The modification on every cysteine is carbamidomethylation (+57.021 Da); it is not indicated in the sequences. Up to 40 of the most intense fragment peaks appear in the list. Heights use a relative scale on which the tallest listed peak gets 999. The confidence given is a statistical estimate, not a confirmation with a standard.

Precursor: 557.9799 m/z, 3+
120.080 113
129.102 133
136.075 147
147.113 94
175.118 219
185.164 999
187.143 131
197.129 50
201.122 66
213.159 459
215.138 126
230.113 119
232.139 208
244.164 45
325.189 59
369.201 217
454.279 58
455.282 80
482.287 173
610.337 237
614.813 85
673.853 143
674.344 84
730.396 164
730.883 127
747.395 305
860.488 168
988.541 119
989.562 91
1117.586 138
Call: LVLTQEQLHQLHGR, 99%
Mods: none
Molecular formula: C73H122N24O21
Calculated mass: 1670.9216 Da
Mass error: -2.3 ppm
Matched intensity: 79%
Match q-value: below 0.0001
Neutral mass: 1670.918 Da
Ion assignments:
120.080 113 n/a
129.102 133 n/a
136.075 147 n/a
147.113 94 n/a
175.118 219 y1
185.164 999 a2
187.143 131 int LT-28
197.129 50 int LT-18
201.122 66 n/a
213.159 459 b2
215.138 126 int LT
230.113 119 int TQ
232.139 208 y2
244.164 45 n/a
325.189 59 n/a
369.201 217 y3
454.279 58 n/a
455.282 80 n/a
482.287 173 y4
610.337 237 y5
614.813 85 y10-17^2
673.853 143 y11^2
674.344 84 n/a
730.396 164 y12^2
730.883 127 n/a
747.395 305 y6
860.488 168 y7
988.541 119 y8
989.562 91 n/a
1117.586 138 y9

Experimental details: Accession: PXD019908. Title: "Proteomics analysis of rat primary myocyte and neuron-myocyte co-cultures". Sample source (organism): Rattus norvegicus. Proteolysis: trypsin. MS instrument: Q Exactive.